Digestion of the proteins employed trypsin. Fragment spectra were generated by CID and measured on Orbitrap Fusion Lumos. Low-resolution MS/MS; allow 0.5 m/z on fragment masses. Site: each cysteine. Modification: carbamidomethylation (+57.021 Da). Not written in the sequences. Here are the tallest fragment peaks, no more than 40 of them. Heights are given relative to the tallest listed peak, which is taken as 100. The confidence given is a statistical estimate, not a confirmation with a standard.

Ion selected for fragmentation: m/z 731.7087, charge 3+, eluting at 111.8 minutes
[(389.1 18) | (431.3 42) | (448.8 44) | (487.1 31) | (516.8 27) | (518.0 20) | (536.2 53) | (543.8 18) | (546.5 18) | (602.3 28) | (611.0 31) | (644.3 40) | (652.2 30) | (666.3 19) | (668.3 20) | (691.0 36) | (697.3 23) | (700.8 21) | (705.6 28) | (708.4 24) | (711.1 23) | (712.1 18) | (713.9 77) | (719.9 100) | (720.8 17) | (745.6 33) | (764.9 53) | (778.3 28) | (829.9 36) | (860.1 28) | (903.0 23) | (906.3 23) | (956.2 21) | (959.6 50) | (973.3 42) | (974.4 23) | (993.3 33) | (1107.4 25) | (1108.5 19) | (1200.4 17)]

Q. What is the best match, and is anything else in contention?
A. QNNFLQDILNSQLEFIEK
Estimated probability: 0.99

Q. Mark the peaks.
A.
y3 389.1
y4 536.2
y6 778.3
y7 906.3
y8 993.3
y9 1107.4
y10²⁺ 611.0
b7 860.1
b8 973.3
b9²⁺ 543.8
b10 1200.4
b11²⁺ 644.3
b12²⁺ 708.4
b13²⁺ 764.9
b14²⁺ 829.9
b15²⁺ 903.0
b16²⁺ 959.6
b8-NH3 956.2
b4-NH3 or b8²⁺ 487.1
b8 iso1 974.4
y9 iso1 1108.5

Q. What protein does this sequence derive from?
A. Uncharacterized protein (PIBRA_LOCUS2318, A0A9P0X604, Pieris brassicae), residues 505 to 522; the same sequence is also encoded elsewhere (other genes: 1).

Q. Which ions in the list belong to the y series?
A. y3, y4, y6, y7, y8, y9 and y10.